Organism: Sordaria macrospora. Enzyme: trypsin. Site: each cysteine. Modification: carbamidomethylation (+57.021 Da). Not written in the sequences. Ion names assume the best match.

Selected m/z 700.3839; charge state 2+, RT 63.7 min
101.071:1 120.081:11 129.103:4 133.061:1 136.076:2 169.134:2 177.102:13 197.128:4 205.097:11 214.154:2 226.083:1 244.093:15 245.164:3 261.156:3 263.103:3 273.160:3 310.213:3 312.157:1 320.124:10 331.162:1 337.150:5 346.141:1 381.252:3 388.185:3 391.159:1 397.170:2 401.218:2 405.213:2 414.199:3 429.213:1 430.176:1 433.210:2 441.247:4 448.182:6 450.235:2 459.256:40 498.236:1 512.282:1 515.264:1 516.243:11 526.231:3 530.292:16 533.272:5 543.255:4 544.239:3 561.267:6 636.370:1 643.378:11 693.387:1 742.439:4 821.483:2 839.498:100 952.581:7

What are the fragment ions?
  261.156 y3 +GGK
  459.256 y5 +PT
  530.292 y6 +A
  643.378 y7 +L
  742.439 y8 +V
  839.498 y9 +P
  952.581 y10 +L
  205.097 b2 +GF
  320.124 b3 +D
  448.182 b4 +Q
  561.267 b5 +L
  129.103 y1-18
  441.247 y5-18
  512.282 y6-18
  821.483 y9-18
  430.176 b4-18
  543.255 b5-18
  544.239 b5-17
  177.102 a2
  533.272 a5
  169.134 int PV-28
  197.128 int PV
  244.093 int DQ
  263.103 int FD
  310.213 int LPV
  381.252 int PVLA
  391.159 int FDQ
  101.071 Imm-Q
  120.081 Imm-F

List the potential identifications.
GFDQLPVLAPTGGK, almost certain

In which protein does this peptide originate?
Cystathionine beta-synthase (SMACR_09602, A0A8S8ZJL7), residues 406 to 419.

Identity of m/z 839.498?
The signal at m/z 839.498 is annotated y9: the last 9 residues (PVLAPTGGK), charge 1+.

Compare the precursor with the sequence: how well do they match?
Calc. m/z 700.3826, error +1.8 ppm.